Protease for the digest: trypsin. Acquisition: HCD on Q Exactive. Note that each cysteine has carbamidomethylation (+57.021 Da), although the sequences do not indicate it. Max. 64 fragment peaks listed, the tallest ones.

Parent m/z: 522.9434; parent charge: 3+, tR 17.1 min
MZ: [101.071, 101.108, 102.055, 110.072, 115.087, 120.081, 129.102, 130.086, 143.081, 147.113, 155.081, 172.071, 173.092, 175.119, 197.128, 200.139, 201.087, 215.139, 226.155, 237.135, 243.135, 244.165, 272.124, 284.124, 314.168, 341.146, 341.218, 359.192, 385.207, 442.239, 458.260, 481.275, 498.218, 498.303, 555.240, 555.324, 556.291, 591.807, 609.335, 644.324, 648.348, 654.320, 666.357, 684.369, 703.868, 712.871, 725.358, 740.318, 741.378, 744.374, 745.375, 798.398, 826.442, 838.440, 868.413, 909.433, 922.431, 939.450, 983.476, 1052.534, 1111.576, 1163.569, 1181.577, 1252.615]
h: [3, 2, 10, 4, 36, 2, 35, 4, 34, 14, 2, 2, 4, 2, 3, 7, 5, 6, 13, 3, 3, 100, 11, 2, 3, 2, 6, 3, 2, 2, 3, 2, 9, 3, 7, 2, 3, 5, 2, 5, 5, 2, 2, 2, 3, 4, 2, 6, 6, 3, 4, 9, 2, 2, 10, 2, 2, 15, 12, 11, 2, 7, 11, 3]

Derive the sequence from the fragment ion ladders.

The 3+ precursor at m/z 522.9434 corresponds to a neutral mass of 1565.808 Da.

y series, reading in from the C-terminus, initial value water plus a proton (19.018):
y1 147.113: +128.095 = K
y2 244.165: +97.052 = P
y3 359.192: +115.027 = D
y4 458.260: +99.068 = V
y(n) 644.324: +186.064 = a gap that could be W, or A + D, or E + G
y(n) 741.378: +97.054 = P
y(n) 798.398: +57.020 = G
y(n) 983.476: +185.078 = a gap that could be A + N, or G + Q
y(n) 1111.576: +128.100 = K
What remains between the final y ion and the whole peptide (MH+)? 455.24 = a gap (residues unknown)

b ladder, starting at 1.007 for a proton, read from the N-terminus:
b2 143.081: +142.074 = maybe A + A
b3 272.124: +129.043 = E
b4 385.207: +113.083 = L/I
b(n) 826.442: +441.235 = a gap (residues unknown)

Between the cleavages of b 385.207 and y 1111.576, by the precursor mass: 71.04 = A

So far the sequence reads [gap 142.074]ELAK[gap 185.078]GP[gap 186.064]VDPK, with masses in place of the unread parts. Any L could be I.

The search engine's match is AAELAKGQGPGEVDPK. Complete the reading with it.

142.074 Da is AA, whose residues add up to 142.074.
185.078 Da is GQ, whose residues add up to 185.080.
186.064 Da is GE, whose residues add up to 186.064.
Whole peptide: calculated 1565.805 Da, measured 1565.808.

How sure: 99%
Identified fragments:
- 101.07: Imm-Q
- 101.11: Imm-K
- 102.06: Imm-E
- 115.09: a2
- 129.10: y1-H2O
- 130.09: y1-NH3
- 143.08: b2
- 147.11: y1
- 155.08: int. GP
- 173.09: int. AE-CO
- 200.14: int. AK
- 201.09: int. AE
- 215.14: int. EL-CO
- 226.16: y2-H2O
- 243.14: int. EL
- 244.17: y2
- 272.12: b3
- 284.12: int. PGE
- 314.17: int. AEL
- 341.15: int. GPGE
- 359.19: y3
- 385.21: b4
- 458.26: y4
- 498.22: int. PGEVD
- 556.29: y11 2+
- 591.81: y12 2+
- 644.32: y6
- 648.35: y13 2+
- 703.87: y14-H2O 2+
- 712.87: y14 2+
- 741.38: y7
- 798.40: y8
- 826.44: b9
- 909.43: y9-NH3
- 983.48: y10
- 1111.58: y11